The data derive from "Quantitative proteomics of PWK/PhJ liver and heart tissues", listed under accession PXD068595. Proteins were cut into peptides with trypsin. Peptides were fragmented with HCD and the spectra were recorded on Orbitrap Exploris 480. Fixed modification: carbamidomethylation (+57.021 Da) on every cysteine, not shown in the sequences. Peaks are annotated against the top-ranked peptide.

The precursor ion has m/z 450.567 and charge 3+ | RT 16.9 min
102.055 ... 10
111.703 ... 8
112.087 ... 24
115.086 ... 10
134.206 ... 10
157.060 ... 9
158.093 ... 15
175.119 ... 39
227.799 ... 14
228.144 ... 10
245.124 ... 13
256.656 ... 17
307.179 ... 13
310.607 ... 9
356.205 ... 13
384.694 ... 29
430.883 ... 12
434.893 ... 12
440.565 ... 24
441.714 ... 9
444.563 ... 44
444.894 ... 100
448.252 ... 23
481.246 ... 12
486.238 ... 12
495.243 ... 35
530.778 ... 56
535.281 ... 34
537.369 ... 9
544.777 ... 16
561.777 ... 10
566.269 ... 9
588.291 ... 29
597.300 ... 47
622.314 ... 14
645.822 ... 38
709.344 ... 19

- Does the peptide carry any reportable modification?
  No modifications to list.

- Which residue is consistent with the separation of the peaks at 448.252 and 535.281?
  The separation is 87.029, consistent with serine (S) at residue mass 87.032.

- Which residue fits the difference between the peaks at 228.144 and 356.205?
  Gap of 128.061 observed, consistent with residue mass 128.059 for glutamine (Q).

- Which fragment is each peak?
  [(444.894, "prec-NH3^3"), (597.300, "y(11)^2"), (444.563, "prec-H2O^3"), (175.119, "y(1)"), (495.243, "b(9)^2"), (535.281, "y(5)"), (588.291, "b(11)^2"), (112.087, "immonium R-NH3"), (448.252, "y(4)"), (709.344, "y(7)"), (256.656, "b(4)^2"), (544.777, "b(10)^2"), (158.093, "y(1)-NH3"), (622.314, "y(6)"), (245.124, "y(2)-NH3"), (356.205, "b(3)"), (486.238, "b(9)-H2O^2"), (102.055, "immonium E"), (228.144, "b(2)"), (561.777, "y(10)^2")]

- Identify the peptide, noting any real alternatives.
    RAQRESSSSVSR, probability 99%

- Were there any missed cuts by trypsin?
  2 left uncut: after R1 and R4.